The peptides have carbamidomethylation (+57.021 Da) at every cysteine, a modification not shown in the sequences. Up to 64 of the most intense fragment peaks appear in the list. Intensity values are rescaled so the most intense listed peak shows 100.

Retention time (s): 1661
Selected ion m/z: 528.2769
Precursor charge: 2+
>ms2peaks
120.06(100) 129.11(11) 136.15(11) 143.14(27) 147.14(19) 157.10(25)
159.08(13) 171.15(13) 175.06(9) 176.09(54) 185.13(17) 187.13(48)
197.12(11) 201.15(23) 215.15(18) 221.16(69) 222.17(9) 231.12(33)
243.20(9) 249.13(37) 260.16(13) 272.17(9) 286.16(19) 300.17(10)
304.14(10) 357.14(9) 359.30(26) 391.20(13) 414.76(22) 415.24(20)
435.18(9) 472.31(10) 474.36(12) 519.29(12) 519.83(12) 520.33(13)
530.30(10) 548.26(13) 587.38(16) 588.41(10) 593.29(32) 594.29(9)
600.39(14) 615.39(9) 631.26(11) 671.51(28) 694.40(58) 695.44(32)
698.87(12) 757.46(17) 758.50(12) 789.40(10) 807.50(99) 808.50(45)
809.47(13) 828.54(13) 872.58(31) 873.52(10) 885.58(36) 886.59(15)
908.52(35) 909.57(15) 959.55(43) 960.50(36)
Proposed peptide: FTLTSDMIK, probability 99%
Formula: C47H78N10O15S; Precursor error: +2.2 ppm; Explained intensity: 36%; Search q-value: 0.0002; Protein: Bifunctional protein FolD (folD, A9A4N5); Measured neutral mass: 1054.539 Da
Labelled peaks:
y1-18	129.11
y1	147.14
a2	221.16
b2-18	231.12
y2-17	243.20
b2	249.13
y2	260.16
y3	391.20
precursor-18(2+)	519.29
y5	593.29
y5 M+1	594.29
y6	694.40
y6 M+1	695.44
y7	807.50
y7 M+1	808.50
y8	908.52

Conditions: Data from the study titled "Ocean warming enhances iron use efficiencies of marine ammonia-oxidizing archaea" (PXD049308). In terms of species, the sample is from Nitrosopumilus maritimus SCM1. The protein sample was treated with trypsin for digestion. The data come from Orbitrap Fusion. The fragment scans are low resolution (about ±0.5 m/z).